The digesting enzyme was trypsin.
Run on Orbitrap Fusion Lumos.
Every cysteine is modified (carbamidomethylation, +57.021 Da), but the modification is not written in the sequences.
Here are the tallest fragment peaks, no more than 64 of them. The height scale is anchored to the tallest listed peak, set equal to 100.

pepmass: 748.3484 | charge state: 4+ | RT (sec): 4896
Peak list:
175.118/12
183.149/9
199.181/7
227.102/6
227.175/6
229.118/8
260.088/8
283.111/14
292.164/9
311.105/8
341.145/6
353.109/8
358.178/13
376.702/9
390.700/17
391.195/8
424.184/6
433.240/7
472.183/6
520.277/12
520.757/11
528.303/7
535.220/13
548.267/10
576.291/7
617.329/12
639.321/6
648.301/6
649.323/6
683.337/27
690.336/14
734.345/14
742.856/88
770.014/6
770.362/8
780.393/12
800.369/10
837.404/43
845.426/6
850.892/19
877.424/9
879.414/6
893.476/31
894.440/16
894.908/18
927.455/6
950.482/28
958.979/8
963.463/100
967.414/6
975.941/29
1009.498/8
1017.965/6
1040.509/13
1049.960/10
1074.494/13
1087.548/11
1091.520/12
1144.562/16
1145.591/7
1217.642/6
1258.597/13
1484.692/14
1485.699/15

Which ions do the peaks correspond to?
175.12  y1 +R
576.29  y4 +CIQ
690.34  y5 +N
837.40  y6 +F
950.48  y7 +I
1087.55  y8 +H
1144.56  y9 +G
1258.60  y10 +N
1484.69  y12 +PE
742.86  y12^2
800.37  y13^2 +D
850.89  y14^2 +T
975.94  y16^2 +YS
770.01  y19^3 +PIM(ox)
292.16  b2 +YK
520.28  b4 +VE
683.34  b5 +Y
780.39  b6 +P
390.70  b6^2
893.48  b7 +I
1040.51  b8 +M(ox)
520.76  b8^2
734.35  y12-NH3^2
967.41  y16-NH3^2
227.10  int. PE
229.12  int. VE
283.11  int. M(ox)Y-CO
311.11  int. M(ox)Y
341.15  int. PEN
358.18  int. PIM(ox)
1485.70  y12 isotope

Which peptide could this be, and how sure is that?
YKVEYPIM(ox)YSTDPENGHIFNCIQR (confidence 0.99)

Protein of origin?
Glutathione S-transferase 3, mitochondrial (MGST3, O14880), residues 36 to 59.